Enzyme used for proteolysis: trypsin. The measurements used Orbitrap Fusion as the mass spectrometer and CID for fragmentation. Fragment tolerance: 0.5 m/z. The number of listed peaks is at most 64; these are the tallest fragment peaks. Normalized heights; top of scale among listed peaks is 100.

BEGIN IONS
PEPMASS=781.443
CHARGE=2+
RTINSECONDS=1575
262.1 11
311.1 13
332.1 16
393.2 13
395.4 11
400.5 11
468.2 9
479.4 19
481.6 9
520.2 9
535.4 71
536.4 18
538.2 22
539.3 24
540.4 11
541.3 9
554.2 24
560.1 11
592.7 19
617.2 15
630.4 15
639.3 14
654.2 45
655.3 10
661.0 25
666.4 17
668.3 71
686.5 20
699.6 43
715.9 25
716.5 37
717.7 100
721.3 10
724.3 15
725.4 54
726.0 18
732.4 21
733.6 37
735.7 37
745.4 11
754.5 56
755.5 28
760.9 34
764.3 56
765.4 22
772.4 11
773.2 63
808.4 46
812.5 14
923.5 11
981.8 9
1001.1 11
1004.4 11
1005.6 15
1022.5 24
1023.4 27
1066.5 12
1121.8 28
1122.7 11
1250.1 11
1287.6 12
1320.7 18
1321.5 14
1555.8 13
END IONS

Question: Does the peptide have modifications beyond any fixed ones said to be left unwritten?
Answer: Modifications to report: none.

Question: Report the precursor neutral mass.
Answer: Take the m/z, subtract 1.00728, multiply what remains by 2, and you get 1560.871 Da.

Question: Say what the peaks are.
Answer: y4 535.4; y7 808.4; y8 923.5; y9 1022.5; y10 1121.8; y12 1320.7; y12++ 661.0; b6 639.3; b7 754.5; b12 1287.6; y9-H2O 1004.4; precursor-H2O++ 772.4; y4 isotope 536.4; b7 isotope 755.5; y10 isotope 1122.7; y12 isotope 1321.5

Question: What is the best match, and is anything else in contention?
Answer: IKAQVVDGSEPYKK
Est. probability: 99%

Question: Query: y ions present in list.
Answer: y4, y7, y8, y9, y10 and y12.